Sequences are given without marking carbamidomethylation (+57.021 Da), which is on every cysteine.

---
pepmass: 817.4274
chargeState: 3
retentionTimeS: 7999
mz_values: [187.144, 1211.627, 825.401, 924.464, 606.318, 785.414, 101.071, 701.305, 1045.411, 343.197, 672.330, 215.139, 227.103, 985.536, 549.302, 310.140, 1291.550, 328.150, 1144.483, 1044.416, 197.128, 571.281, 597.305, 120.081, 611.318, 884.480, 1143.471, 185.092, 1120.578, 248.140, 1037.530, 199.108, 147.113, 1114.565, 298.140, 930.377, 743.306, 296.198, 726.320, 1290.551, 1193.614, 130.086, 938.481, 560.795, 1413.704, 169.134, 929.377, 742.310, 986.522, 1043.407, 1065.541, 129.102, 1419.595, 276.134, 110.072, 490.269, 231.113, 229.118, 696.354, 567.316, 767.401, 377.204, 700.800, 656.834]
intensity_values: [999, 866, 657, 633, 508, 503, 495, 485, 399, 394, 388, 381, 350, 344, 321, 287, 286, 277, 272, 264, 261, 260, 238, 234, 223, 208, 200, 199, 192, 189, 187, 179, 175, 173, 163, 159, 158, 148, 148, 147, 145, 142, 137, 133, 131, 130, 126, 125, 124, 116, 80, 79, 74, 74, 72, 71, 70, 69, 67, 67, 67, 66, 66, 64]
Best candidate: VPAEGLEEVLTTPETVLTGHTEK (confidence 99%)
Formula: C107H176N26O39 | Explained intensity: 61% | Cleavages seen: 16 of 22 | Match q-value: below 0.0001 | Protein: Coronin-7 (CORO7, P57737) | Position in protein: 574-596 | Organism: Homo sapiens | Measured neutral mass: 2449.260 Da | Order not shown by the fragments: V1-P2, A3-L6, G19-H20, T21-E22
Identified fragments: Imm-H at 110.072 | y1-H2O at 129.102 | y1-NH3 at 130.086 | y1 at 147.113 | a2 at 169.134 | internal-LT-CO at 187.144 | b2 at 197.128 | internal-TP at 199.108 | internal-LT at 215.139 | internal-PE at 227.103 | internal-EV at 229.118 | internal-PAE at 298.140 | y6-NH3^2+ at 328.150 | y3 at 377.204 | b6-H2O at 549.302 | b6 at 567.316 | y5 at 571.281 | y11-H2O^2+ at 597.305 | y11^2+ at 606.318 | y12^2+ at 656.834 | y6 at 672.330 | b7 at 696.354 | y7-H2O at 767.401 | y7 at 785.414 | b8 at 825.401 | y8 at 884.480 | b9 at 924.464 | y9 at 985.536 | b20^2+ at 1037.530 | y10 at 1114.565 | b11-H2O at 1120.578 | y11-H2O at 1193.614 | y11 at 1211.627 | y13 at 1413.704

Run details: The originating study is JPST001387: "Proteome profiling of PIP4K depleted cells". Origin (species): Homo sapiens. Experimental condition: strain: U2OS; material: cells. Peptides were produced with trypsin as the protease. Data were collected on Q Exactive.